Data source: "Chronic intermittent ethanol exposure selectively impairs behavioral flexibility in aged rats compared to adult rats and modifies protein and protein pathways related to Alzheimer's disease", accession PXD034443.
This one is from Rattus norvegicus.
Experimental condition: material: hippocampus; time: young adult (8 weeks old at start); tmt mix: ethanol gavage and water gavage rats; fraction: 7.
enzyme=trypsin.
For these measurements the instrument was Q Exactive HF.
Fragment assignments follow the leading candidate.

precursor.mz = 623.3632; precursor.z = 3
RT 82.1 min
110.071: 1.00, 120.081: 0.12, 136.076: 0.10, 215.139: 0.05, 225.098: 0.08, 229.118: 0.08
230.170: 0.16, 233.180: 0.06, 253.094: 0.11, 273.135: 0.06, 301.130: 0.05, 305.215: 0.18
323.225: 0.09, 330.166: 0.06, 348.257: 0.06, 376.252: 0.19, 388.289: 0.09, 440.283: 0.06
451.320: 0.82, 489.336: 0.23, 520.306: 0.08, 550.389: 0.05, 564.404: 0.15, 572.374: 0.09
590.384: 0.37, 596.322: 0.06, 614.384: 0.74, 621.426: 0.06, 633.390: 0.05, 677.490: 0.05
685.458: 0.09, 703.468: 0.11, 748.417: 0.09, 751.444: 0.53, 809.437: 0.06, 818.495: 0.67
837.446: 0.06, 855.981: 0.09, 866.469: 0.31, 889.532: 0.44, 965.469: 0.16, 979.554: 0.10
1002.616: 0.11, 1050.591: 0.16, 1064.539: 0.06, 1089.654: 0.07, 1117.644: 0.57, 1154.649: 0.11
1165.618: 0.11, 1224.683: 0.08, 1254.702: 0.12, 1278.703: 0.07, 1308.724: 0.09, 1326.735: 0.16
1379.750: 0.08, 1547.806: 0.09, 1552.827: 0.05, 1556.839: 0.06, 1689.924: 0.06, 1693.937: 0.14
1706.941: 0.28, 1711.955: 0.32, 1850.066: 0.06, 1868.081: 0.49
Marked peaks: 451.32 = y1; 614.38 = y2; 751.44 = y3; 866.47 = y4; 979.55 = y5; 1050.59 = y6; 1165.62 = y7; 1278.70 = y8; 1379.75 = y9; 376.25 = b1; 489.34 = b2; 590.38 = b3; 703.47 = b4; 818.50 = b5; 889.53 = b6; 1002.62 = b7; 1117.64 = b8; 1254.70 = b9; 572.37 = b3-H2O; 685.46 = b4-H2O; 348.26 = a1; 1089.65 = a8; 1868.08 = prec; 215.14 = LT internal; 225.10 = DH-CO internal; 229.12 = LD internal; 253.09 = DH internal; 273.14 = HY-CO internal; 301.13 = HY internal; 330.17 = TLD internal; 110.07 = imm H; 136.08 = imm Y; 305.22 = intact tag
Call: [TMTpro]-ALTLDALDHYK[TMTpro]
Confidence: firm
Competing matches: n/a
Calculated monoisotopic mass: 1867.0700 Da; Share of listed intensity explained: 73%; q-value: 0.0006; Precursor neutral mass: 1867.068 Da; Peptide ends: one end was not made by the enzyme